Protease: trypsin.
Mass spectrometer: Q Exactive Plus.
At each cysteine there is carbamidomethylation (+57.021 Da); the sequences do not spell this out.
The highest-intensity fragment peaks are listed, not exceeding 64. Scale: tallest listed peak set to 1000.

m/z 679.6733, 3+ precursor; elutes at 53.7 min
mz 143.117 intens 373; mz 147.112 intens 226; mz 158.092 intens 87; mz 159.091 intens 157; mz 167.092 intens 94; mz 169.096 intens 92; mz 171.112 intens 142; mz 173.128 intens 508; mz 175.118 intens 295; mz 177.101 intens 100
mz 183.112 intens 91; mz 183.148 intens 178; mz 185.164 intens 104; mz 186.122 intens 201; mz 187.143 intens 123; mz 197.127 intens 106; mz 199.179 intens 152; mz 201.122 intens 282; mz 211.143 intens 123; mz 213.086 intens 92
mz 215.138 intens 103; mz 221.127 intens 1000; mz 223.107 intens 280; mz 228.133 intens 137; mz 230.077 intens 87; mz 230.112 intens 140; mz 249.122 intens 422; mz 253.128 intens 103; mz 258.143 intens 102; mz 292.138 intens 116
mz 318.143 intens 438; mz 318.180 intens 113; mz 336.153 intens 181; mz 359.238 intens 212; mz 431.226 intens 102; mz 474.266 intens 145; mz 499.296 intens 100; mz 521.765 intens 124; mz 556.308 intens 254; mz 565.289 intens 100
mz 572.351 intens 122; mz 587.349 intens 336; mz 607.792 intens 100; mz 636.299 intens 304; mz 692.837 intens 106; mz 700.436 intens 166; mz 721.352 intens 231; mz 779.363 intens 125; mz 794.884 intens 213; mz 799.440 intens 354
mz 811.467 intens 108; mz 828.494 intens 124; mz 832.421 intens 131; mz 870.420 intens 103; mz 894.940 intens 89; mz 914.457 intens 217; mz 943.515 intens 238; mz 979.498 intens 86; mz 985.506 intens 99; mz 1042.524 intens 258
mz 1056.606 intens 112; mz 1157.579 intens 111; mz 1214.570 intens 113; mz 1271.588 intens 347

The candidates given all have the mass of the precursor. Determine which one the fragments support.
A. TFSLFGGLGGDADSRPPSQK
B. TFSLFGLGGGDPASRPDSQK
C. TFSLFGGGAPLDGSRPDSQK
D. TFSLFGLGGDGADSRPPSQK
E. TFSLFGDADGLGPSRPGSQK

The peptide is TFSLFGLGGDGADSRPPSQK (D).

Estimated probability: 99%
Peak labels: 143.12 GL-28 internal; 147.11 y1; 171.11 GL internal; 173.13 SL-28 internal; 183.11 SL-18 internal; 201.12 SL internal; 221.13 a2; 228.13 GLG internal; 230.08 GGD internal; 249.12 b2; 258.14 y2-17; 318.14 b3-18; 318.18 LFG internal; 336.15 b3; 431.23 b4-18; 521.77 y10^2; 556.31 y5; 607.79 y12^2; 636.30 y13^2; 692.84 y14^2; 721.35 y15^2; 794.88 y16^2; 799.44 y7; 894.94 y18^2; 914.46 y8; 985.51 y9; 1042.52 y10; 1214.57 y12; 1271.59 y13